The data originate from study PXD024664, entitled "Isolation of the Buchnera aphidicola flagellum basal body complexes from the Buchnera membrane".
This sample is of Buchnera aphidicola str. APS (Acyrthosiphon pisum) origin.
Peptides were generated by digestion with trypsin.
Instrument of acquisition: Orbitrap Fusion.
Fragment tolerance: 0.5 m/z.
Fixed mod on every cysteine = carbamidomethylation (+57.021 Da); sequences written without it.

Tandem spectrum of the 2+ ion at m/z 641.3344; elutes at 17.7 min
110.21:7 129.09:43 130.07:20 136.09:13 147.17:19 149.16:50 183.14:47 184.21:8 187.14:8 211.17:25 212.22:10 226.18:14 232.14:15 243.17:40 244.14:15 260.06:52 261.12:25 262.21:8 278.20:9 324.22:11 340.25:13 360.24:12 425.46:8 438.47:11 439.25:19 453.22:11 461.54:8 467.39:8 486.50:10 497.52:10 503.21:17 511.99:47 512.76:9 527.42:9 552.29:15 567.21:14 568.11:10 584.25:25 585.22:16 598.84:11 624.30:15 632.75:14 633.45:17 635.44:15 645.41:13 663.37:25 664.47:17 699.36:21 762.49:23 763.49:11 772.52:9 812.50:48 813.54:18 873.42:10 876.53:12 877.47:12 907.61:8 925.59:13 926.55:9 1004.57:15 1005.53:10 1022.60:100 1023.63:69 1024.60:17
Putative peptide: MQPIIDSHVNK
Est. probability: 0.99
PTMs: none | Molecular formula: C55H92N16O17S | Calculated mass: 1280.6547 Da | Matched intensity: 47% | Cleavages seen: 8 of 10 | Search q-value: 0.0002 | From protein: Small ribosomal subunit protein bS20 (rpsT, P57251) | Residues: 54-64 | Order taken from the database: M1-Q2, V9-N10
Marked peaks: 147.17 y1, 360.24 y3, 497.52 y4, 584.25 y5, 699.36 y6, 812.50 y7, 925.59 y8, 1022.60 y9, 511.99 y9²⁺, 260.06 b2, 129.09 y1-H2O, 340.25 b3-NH3, 453.22 b4-NH3, 232.14 a2, 243.17 y2-H2O or b2-NH3, 1004.57 b9-NH3 or y9-H2O, 110.21 H immonium, 813.54 y7+i, 926.55 y8+i, 1023.63 y9+i